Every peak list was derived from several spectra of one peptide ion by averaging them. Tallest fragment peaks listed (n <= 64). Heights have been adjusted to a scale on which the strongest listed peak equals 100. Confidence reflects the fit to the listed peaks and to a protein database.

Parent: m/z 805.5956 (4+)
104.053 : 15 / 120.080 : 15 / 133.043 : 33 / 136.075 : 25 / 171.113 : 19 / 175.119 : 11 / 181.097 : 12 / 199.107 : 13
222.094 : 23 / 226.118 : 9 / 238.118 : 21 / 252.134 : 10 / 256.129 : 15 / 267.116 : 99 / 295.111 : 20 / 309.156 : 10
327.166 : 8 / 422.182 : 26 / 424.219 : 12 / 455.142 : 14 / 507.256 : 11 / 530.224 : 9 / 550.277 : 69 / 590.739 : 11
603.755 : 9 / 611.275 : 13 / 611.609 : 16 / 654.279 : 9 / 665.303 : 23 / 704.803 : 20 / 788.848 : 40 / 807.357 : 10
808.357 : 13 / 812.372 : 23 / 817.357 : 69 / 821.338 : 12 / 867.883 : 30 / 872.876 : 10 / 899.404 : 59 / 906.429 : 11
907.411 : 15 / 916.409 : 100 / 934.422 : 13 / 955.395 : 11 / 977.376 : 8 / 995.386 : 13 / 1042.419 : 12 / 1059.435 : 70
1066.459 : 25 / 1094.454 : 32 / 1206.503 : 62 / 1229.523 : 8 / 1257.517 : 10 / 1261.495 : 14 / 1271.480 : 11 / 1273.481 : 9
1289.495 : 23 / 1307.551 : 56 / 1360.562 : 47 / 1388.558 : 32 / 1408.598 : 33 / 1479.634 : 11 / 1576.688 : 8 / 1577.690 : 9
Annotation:
175.12  y1 +R
422.18  y3 +SC[+57.0215]
550.28  y4 +K
665.30  y5 +D
812.37  y6 +F
899.40  y7 +S
1059.44  y8 +C[+57.0215]
530.22  y8 2+
1206.50  y9 +F
603.76  y9 2+
1307.55  y10 +T
654.28  y10 2+
1408.60  y11 +T
704.80  y11 2+
1479.63  y12 +A
1576.69  y13 +P
788.85  y13 2+
817.36  y14 2+ +G
867.88  y15 2+ +T
916.41  y16 2+ +P
611.28  y16 3+
295.11  b2 +MY
455.14  b3 +C[+57.0215]
955.40  b7
1042.42  b8 +S
1289.50  b10 +C[+57.0215]S
1388.56  b11 +V
808.36  y14-H2O 2+
907.41  y16-H2O 2+
1271.48  b10-H2O
267.12  a2
1261.50  a10
1360.56  a11
171.11  int(PT-CO)
181.10  int(PT-H2O)
199.11  int(PT)
226.12  int(GPA)
238.12  int(PTG-H2O)
256.13  int(PTG)
327.17  int(TGPA)
424.22  int(PTGPA)
104.05  imm(M)
120.08  imm(F)
133.04  imm(C(cam))
136.08  imm(Y)
611.61  y16 3+ M+1
1577.69  y13 M+1
Matches:
  MYC[+57.0215]C[+57.0215]ALRSC[+57.0215]SVPTGPATTFC[+57.0215]SFDKSC[+57.0215]R, probability 0.99
Formula: C132H207N39O43S6 | Theoretical neutral mass: 3218.3534 Da | Backbone bonds with an ion: 20 of 26 | From protein: Keratin-associated protein 3-1 (KRTAP3-1, Q9BYR8) | Location: 1-27 | Order not shown by the fragments: M1-Y2, C4-R7, C9-S10, S25-C26

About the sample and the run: Sample organism: Homo sapiens. Precursor fragmentation: HCD.